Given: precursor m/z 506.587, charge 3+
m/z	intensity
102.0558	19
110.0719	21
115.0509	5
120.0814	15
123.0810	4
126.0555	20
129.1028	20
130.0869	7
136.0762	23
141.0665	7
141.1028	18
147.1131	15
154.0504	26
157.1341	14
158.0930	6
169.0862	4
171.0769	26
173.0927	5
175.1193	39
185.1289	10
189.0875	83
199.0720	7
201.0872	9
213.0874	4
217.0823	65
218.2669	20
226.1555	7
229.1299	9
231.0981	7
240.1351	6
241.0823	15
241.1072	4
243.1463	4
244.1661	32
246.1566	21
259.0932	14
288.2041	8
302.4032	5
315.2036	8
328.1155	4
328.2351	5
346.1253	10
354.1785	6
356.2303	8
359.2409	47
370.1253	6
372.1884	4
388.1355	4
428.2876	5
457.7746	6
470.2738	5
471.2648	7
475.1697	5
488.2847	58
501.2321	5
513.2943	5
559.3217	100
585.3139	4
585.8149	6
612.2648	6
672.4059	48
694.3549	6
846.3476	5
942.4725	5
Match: SEEEEK(gg)LAELAR (prob. 99%)
Modifications: a diglycine remnant of ubiquitin on K6; Molecular formula: C62H104N18O26; Monoisotopic mass: 1516.7369 Da; Intensity explained: 65%; Bonds covered: 10 of 11
Peak labels: 102.0558 immonium E; 157.1341 internal-LA-28; 158.0930 y1-17; 173.0927 internal-AE-28; 175.1193 y1; 185.1289 internal-LA; 189.0875 a2; 199.0720 b2-18; 201.0872 internal-AE; 217.0823 b2; 229.1299 y2-17; 231.0981 internal-EE-28; 241.0823 internal-EE-18; 246.1566 y2; 259.0932 internal-EE; 328.1155 b3-18; 328.2351 internal-K(gg)L-28; 346.1253 b3; 354.1785 internal-EK(gg)-18; 356.2303 internal-K(gg)L; 359.2409 y3; 370.1253 internal-EEE-18; 372.1884 internal-EK(gg); 388.1355 internal-EEE; 457.7746 y7(2+); 470.2738 y4-18; 475.1697 b4; 488.2847 y4; 501.2321 internal-EEK(gg); 513.2943 y8-18(2+); 559.3217 y5; 672.4059 y6; 846.3476 b6

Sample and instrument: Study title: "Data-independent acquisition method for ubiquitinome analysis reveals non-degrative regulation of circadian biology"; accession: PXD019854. The sample was obtained from Homo sapiens. The study develops a data-independent acquisition workflow for antibody-enriched diGly (ubiquitin remnant) peptides and applies it to TNF signaling and the circadian ubiquitinome in human cell lines. Sample conditions: strain: U2OS; material: cells; treatment: MG132 (proteasome inhibitor); dose: 10 µM; time: 4 h; medium: DMEM with 10% fetal bovine serum; extract: diGly (K-ε-GG) antibody enrichment; fraction: pool P2. Enzyme: trypsin. Spectra from Q Exactive, fragmentation method HCD.